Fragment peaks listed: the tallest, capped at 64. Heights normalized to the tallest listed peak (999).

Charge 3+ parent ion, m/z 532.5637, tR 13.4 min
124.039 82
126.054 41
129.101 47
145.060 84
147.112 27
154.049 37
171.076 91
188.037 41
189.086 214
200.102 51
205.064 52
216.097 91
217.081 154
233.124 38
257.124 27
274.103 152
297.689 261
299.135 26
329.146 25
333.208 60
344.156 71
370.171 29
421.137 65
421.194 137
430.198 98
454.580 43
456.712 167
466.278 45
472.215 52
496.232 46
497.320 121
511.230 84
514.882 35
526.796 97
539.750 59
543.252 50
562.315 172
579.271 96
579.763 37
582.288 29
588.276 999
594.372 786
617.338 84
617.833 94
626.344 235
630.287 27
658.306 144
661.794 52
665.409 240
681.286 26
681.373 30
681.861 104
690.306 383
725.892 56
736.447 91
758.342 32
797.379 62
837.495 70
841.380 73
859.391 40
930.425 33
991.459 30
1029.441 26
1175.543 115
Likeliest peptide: SEGM[+15.9949]PSGHSQSSFNK (confident)
Precursor mass error: +0.7 ppm
Observed mass: 1594.669 Da
Stretches of unproven order: S1-E2, G7-H8, S9-Q10, S11-N14
Annotation:
588.276 → y11++
690.306 → y13++
189.086 → a2
217.081 → b2
274.103 → b3
658.306 → y13-CH4SO++
1175.543 → y11
579.271 → y11-H2O++
511.230 → p-CH4SO+++
421.137 → b4
797.379 → y7
539.750 → y10++
661.794 → y12++
129.101 → y1-H2O
496.232 → y9++
579.763 → y11-NH3++
991.459 → y9
582.288 → y5
147.112 → y1
Probably mixed in: SGAQQASQTAAPPPRK, charge 3, m/z 532.28; its peaks: b2 145.060, b3 216.097, b4 344.156, b5 472.215, y4 497.320, b6 543.252, y5 594.372, b7 630.287, y6 665.409, y7 736.447, b8 758.342, y8 837.495, b9 859.391, b10 930.425

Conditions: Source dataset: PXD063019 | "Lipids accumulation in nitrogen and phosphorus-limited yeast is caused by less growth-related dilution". Species in the dataset: Yarrowia lipolytica and Rhodotorula toruloides. Sample details: strain: IFO0880; material: cells; method: label-free data-dependent acquisition, Orbitrap Fusion Lumos. enzyme=trypsin. The technique used to fragment the peptides was HCD.